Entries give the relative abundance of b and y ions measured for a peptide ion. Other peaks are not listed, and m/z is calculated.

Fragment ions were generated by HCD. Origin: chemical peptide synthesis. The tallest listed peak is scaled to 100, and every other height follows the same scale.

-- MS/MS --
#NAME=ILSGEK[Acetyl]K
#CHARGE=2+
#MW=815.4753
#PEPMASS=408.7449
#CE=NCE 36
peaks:
147.1128 [11] y1
227.1754 [12] b2
317.2183 [100] y2
446.2609 [7] y3
503.2824 [21] y4
590.3144 [84] y5
703.3985 [22] y6

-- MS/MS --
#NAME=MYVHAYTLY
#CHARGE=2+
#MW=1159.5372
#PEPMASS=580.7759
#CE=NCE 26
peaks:
182.0812 [100] y1
295.1111 [3] b2
295.1652 [19] y2
383.1731 [2] b6 2+
396.2129 [2] y3
433.6969 [6] b7 2+
490.2390 [1] b8 2+
531.2384 [7] b4
602.2755 [17] b5
765.3389 [23] b6
866.3865 [64] b7
979.4706 [35] b8
1029.5040 [5] y8

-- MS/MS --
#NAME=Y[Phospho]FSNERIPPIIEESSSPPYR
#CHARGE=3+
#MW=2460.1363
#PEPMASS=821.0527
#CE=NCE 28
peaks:
175.1190 [6] y1
266.6476 [12] y4 2+
391.1053 [4] b2
435.2350 [7] y3
478.1374 [1] b3
495.7077 [2] b7 2+
532.2878 [100] y4
544.2341 [28] b8 2+
582.7802 [1] y10 2+
592.7604 [24] b9 2+
619.3198 [48] y5
649.3025 [25] b10 2+
687.8486 [4] y12 2+
705.8445 [19] b11 2+
706.3519 [60] y6
721.2229 [2] b5
736.3750 [56] y13 2+
770.3658 [13] b12 2+
793.3839 [71] y7
834.8871 [11] b13 2+
877.3240 [14] b6
922.4265 [45] y8
935.4889 [1] y16 2+
965.4351 [2] b16 2+
990.4081 [98] b7
1036.0264 [11] y18 2+
1051.4691 [46] y9
1087.4608 [9] b8
1164.5531 [25] y10
1277.6372 [4] y11
1297.5977 [56] b10
1374.6899 [6] y12
1410.6818 [22] b11
1539.7244 [5] b12

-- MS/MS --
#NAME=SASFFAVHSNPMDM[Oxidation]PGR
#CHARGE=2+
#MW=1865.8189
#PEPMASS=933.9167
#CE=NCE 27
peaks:
329.1932 [24] y3
476.2286 [50] y4
579.2449 [29] y10 2+
611.2824 [24] b6
628.7792 [11] y11 2+
710.3508 [13] b7
737.8319 [21] y13 2+
819.3488 [24] y7
847.4097 [32] b8
854.8821 [18] y15 2+
1020.4237 [71] y9
1048.4846 [32] b10
1157.4827 [100] y10
1256.5510 [21] y11
1276.5779 [11] b12
1327.5881 [26] y12
1391.6049 [34] b13

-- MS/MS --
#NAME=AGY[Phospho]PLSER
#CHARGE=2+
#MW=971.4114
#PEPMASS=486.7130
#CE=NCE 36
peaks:
129.0659 [6] b2
175.1190 [14] y1
301.1689 [27] y5 2+
304.1616 [4] y2
372.0955 [22] b3
391.1936 [23] y3
469.1483 [1] b4
504.2776 [17] y4
601.3304 [100] y5
844.3600 [7] y6
901.3815 [6] y7

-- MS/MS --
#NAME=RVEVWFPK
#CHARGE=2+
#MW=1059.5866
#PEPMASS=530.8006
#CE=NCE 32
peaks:
147.1128 [12] y1
244.1656 [100] y2
335.6872 [4] b5 2+
385.2194 [4] b3
391.2340 [9] y3
484.2878 [12] b4
577.3133 [1] y4
670.3671 [38] b5
817.4355 [82] b6

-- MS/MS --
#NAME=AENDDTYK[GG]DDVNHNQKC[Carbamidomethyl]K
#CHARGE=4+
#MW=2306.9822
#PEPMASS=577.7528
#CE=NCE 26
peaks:
201.0870 [23] b2
307.1435 [1] y2
315.1299 [1] b3
407.7031 [1] y6 2+
464.7245 [2] y7 2+
500.5722 [8] y11 3+
514.2587 [4] y8 2+
545.1838 [3] b5
554.9266 [8] y12 3+
571.7722 [5] y9 2+
588.6092 [8] y13 3+
626.9515 [8] y14 3+
629.2856 [27] y10 2+
646.2314 [4] b6
665.2938 [17] y15 3+
677.3399 [2] y5
703.3081 [100] y16 3+
746.3223 [15] y17 3+
750.3546 [14] y11 2+
831.8863 [6] y12 2+
882.4101 [7] y13 2+
939.9236 [10] y14 2+
997.4371 [2] y15 2+

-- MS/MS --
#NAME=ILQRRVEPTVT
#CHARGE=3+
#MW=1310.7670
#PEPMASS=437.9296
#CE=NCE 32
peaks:
120.0655 [81] y1
219.1339 [5] y2
227.1754 [3] b2
334.2217 [3] b5 2+
383.7560 [2] b6 2+
448.2773 [50] b7 2+
496.8036 [11] b8 2+
547.3275 [100] b9 2+
596.8617 [22] b10 2+

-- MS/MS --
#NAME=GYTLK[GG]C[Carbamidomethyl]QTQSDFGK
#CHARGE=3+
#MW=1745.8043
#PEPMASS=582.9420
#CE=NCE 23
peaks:
147.1128 [2] y1
204.1343 [4] y2
221.0921 [21] b2
322.1397 [18] b3
351.2027 [9] y3
391.6876 [5] y7 2+
435.2238 [3] b4
466.2296 [5] y4
483.2291 [3] b7 2+
535.7322 [24] y9 2+
553.2617 [21] y5
656.8011 [63] y10 2+
677.3617 [8] b5
681.3203 [18] y6
713.3432 [44] y11 2+
763.8670 [100] y12 2+
782.3679 [21] y7
837.3923 [3] b6
910.4265 [3] y8
1070.4572 [8] y9

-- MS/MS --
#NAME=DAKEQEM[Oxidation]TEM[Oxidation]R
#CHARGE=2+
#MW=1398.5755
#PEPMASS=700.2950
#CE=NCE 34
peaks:
175.1190 [59] y1
187.0713 [24] b2
315.1663 [32] b3
322.1544 [39] y2
444.2089 [78] b4
451.1969 [29] y3
552.2446 [23] y4
572.2675 [24] b5
607.2630 [100] y9 2+
642.7816 [59] y10 2+
699.2800 [26] y5
701.3101 [26] b6
956.3812 [34] y7
1085.4238 [72] y8